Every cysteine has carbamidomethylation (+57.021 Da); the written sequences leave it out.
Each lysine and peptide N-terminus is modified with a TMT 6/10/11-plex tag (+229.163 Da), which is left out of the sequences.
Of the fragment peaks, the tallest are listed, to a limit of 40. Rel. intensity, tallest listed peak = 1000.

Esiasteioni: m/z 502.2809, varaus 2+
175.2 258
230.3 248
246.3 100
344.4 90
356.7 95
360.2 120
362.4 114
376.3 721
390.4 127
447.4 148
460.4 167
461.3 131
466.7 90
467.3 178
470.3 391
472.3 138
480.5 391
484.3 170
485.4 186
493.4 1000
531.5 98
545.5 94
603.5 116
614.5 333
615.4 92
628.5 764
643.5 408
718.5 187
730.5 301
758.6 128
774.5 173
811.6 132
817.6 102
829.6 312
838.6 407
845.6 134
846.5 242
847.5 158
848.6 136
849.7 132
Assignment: CGPVSVR (prob. 0.98)
Molecular formula: C39[13C]4H75N12[15N]O12S; Bond coverage: 6 of 6; Source protein: Protein-glutamine gamma-glutamyltransferase 2 (Tgm2, P21981); Protein positions: 371-377; Taxon: Mus musculus; Observed mass: 1002.547 Da; Cleavage: one end was not made by the enzyme
Interpreted peaks: 175.2 y1, 362.4 a1, 390.4 b1, 447.4 b2, 460.4 y4, 493.4 precursor-H2O++, 614.5 y6, 615.4 y6 13C, 643.5 b4, 730.5 b5, 811.6 b6-H2O, 829.6 b6

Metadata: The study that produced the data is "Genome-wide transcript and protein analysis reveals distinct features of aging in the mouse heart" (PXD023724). Source species: Mus musculus. The sample: strain: Diversity Outbred; material: heart; mixed in run: 10 mice of ages 6, 12 and 18 months, both sexes. For digestion, trypsin was used. Recorded with CID fragmentation (instrument: Orbitrap Fusion). Fragment m/z values are accurate only to about 0.5.